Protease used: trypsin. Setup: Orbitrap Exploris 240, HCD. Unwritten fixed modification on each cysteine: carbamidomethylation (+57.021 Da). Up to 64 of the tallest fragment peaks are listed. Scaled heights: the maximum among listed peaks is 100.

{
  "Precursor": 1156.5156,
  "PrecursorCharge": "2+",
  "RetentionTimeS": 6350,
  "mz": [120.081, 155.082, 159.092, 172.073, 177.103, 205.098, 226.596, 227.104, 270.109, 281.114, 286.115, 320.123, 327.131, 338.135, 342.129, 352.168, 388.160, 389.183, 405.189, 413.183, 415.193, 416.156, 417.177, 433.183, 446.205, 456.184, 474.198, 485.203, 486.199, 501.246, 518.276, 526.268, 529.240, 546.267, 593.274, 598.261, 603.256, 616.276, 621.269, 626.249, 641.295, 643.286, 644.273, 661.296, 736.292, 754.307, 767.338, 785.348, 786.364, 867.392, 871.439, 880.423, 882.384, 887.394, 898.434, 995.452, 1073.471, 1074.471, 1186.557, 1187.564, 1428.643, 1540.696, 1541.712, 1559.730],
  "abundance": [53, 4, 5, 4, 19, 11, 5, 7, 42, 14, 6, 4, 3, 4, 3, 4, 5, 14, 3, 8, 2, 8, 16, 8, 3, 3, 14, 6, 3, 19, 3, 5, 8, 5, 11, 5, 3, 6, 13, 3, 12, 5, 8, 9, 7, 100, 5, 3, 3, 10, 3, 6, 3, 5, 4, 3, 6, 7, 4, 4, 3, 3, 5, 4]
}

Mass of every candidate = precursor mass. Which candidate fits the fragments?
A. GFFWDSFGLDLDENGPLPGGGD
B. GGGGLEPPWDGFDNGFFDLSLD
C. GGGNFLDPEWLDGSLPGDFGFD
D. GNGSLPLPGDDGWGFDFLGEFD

C; GGGNFLDPEWLDGSLPGDFGFD. In terms of matched b and y ions, the counts are 2 for A, 1 for B, 13 for C and 3 for D.

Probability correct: 99%
Identified fragments: {"120.081": "immonium F", "155.082": "int PG", "159.092": "immonium W", "172.073": "b3", "177.103": "int FG-CO", "205.098": "int FG", "227.104": "int PE", "270.109": "int PGD", "281.114": "y2", "286.115": "b4", "320.123": "y3-H2O", "338.135": "y3", "342.129": "int DPE", "352.168": "int FGF", "405.189": "a5", "413.183": "int PEW", "416.156": "b5-NH3", "417.177": "int PGDF", "433.183": "b5", "474.198": "int PGDFG", "485.203": "y4", "518.276": "a6", "526.268": "int PEWL", "529.240": "b6-NH3", "546.267": "b6", "621.269": "int PGDFGF", "641.295": "int PEWLD", "643.286": "b7-H2O", "644.273": "b7-NH3", "661.296": "b7", "736.292": "y7-H2O", "754.307": "y7", "867.392": "y8", "887.394": "b9", "1073.471": "b10", "1074.471": "b10 13C", "1186.557": "b11", "1187.564": "b11 13C", "1540.696": "b15-H2O", "1541.712": "b15-NH3"}